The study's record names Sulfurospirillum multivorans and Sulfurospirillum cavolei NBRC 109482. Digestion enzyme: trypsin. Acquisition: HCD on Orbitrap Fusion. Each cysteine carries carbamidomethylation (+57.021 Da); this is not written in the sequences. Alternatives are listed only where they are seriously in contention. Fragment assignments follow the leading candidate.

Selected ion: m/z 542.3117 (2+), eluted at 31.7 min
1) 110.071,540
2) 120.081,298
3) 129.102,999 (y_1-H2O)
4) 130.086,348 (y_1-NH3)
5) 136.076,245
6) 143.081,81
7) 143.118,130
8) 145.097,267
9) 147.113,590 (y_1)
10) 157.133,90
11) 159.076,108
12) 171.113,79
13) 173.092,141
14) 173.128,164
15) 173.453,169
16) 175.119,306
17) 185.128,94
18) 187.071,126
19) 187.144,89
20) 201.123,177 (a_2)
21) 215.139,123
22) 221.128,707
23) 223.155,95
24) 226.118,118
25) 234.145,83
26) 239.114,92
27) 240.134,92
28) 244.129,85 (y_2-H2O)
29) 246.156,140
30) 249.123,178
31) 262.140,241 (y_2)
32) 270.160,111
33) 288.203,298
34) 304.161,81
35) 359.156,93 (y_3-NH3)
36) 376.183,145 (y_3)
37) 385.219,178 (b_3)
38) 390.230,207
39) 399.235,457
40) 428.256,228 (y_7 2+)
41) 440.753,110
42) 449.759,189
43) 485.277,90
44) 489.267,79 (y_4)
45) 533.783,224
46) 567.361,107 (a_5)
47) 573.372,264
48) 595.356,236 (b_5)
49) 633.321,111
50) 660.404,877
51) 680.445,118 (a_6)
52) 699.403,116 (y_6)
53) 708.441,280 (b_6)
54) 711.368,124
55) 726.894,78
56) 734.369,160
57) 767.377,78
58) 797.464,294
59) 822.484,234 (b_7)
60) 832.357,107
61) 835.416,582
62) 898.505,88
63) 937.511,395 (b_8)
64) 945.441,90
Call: LDRPILNDK
Probability correct: 99%
Alternatives: none found
Formula: C47H82N14O15
Precursor error: +0.4 ppm
Share of listed intensity explained: 34%
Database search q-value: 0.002
Source protein: Aldehyde oxidoreductase (SMUL_2101, A0AA86AMD8)
Protein positions: 264-272
Species: Sulfurospirillum multivorans
Precursor neutral mass: 1082.609 Da
Specificity: one end was not made by the enzyme
Stretches of unproven order: L1-D2, P4-I5